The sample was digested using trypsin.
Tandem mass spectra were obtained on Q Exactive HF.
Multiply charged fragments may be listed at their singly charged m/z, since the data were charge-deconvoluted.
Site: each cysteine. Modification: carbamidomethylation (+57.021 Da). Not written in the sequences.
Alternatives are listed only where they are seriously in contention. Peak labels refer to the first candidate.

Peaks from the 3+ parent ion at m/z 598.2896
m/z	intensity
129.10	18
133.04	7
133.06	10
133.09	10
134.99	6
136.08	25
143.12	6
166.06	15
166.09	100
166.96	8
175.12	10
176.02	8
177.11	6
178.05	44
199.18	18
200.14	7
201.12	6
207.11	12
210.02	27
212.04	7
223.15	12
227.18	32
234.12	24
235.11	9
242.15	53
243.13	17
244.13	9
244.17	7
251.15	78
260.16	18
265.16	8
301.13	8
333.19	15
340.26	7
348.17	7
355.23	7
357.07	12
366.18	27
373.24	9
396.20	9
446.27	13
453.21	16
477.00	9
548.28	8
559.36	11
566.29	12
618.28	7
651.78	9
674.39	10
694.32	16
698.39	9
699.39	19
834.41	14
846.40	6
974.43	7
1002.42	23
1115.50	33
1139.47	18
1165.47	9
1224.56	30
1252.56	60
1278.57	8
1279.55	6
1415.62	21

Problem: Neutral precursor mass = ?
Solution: Using (m/z − 1.00728) × 3, the mass is 1791.847 Da.

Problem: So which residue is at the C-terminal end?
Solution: Phenylalanine [F].

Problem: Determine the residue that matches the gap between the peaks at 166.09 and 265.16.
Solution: They sit 99.07 apart, and that matches valine (V) (residue mass 99.07).

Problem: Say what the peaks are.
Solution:
166.09,y1 +F
265.16,y2 +V
251.15,b2 +LH
366.18,b3 +D
453.21,b4 +S
566.29,b5 +I
1115.50,b10
1252.56,b11 +H
1415.62,b12 +Y
348.17,b3-H2O
548.28,b5-H2O
223.15,a2
1224.56,a11
136.08,Y immonium

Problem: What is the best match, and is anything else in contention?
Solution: LHDSISEEGFHYLVF, probability 99%

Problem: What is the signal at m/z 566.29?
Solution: Assignment for m/z 566.29: b5, i.e. the first 5 residues (LHDSI), charge 1+.

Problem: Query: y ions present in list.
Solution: y1 and y2.

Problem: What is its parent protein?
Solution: Calcium/calmodulin-dependent protein kinase type II subunit beta (Camk2b, P28652), residues 76 to 90 (shared; other genes: 2).